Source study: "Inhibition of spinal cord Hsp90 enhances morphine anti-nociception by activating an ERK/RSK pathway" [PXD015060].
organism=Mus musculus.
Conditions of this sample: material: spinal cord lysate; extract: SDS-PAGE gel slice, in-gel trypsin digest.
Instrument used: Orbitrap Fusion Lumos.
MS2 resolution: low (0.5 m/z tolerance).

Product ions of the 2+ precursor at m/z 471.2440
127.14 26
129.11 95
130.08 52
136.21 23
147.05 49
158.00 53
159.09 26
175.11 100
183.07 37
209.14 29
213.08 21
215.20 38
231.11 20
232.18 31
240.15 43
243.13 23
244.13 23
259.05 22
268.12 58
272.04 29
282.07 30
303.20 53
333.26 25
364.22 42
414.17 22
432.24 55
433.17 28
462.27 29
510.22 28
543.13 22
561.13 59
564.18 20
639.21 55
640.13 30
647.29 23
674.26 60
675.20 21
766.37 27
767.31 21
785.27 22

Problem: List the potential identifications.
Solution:
- [-17.0265]-QRLEEAGR (99%)

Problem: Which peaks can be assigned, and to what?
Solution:
175.11,y1
674.26,y6
561.13,y5
268.12,b2
432.24,y4
639.21,b5
303.20,y3
240.15,a2
364.22,b3-NH3
232.18,y2
640.13,b5 M+1
462.27,parent-H2O++
510.22,b4
414.17,y4-H2O
675.20,y6 M+1

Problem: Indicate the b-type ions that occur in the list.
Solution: b2, b4 and b5.